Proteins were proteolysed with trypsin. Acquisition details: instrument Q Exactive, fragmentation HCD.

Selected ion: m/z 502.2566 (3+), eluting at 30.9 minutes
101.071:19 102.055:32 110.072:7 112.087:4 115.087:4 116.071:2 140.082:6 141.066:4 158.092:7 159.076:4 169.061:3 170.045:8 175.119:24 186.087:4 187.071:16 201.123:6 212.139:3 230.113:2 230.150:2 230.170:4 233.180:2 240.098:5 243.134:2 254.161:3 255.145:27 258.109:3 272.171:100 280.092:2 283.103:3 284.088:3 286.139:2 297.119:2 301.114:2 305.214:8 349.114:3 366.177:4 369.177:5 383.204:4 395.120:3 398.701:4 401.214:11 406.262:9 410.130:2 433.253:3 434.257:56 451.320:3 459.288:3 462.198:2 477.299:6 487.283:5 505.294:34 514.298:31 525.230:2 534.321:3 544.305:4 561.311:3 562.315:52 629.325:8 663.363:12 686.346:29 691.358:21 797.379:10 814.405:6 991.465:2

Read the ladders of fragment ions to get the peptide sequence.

With a charge of 3+, the precursor at m/z 502.2566 amounts to 1503.748 Da as a neutral molecule.

y series | from C-terminus | start H2O + H+ (19.018):
y1 175.119: +156.101 = R
y2 272.171: +97.052 = P
y3 401.214: +129.043 = E
y4 514.298: +113.084 = L/I
y5 629.325: +115.027 = D
y6 686.346: +57.021 = G
y7 814.405: +128.059 = Q
Step from the last y ion to MH+: 690.35 = an unresolved gap

The b series goes from the N-terminus, and its starting value is a proton (1.007):
b1 434.257: +433.250 = E with the terminal +304.21
b2 505.294: +71.037 = A
b3 562.315: +57.021 = G
b4 691.358: +129.043 = E
b? 991.465: +300.107 = a gap that fits H + Y, or N + W (order open)

Record: peptide [+304.2071]-EAGEQGDIEPR, matched; mass 1503.749 Da, calculated. The steps do not tell L from I, so the letters chosen there are not shown by the ladders.

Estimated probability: 0.99
Marked peaks:
101.071: immonium Q
102.055: immonium E
112.087: immonium R-NH3
158.092: y1-NH3
159.076: internal-GE-CO
169.061: internal-GE-H2O
175.119: y1
186.087: internal-QG
187.071: internal-GE
230.113: internal-EQ-CO
240.098: internal-EQ-H2O
243.134: internal-IE
254.161: y2-H2O
255.145: y2-NH3
258.109: internal-EQ
272.171: y2
286.139: internal-GDI
301.114: internal-QGD
305.214: intact tag
383.204: y3-H2O
398.701: y7-H2O++
401.214: y3
406.262: a1
434.257: b1
477.299: a2
487.283: b2-H2O
505.294: b2
514.298: y4
534.321: a3
544.305: b3-H2O
562.315: b3
629.325: y5
663.363: a4
686.346: y6
691.358: b4
797.379: y7-NH3
814.405: y7
991.465: b7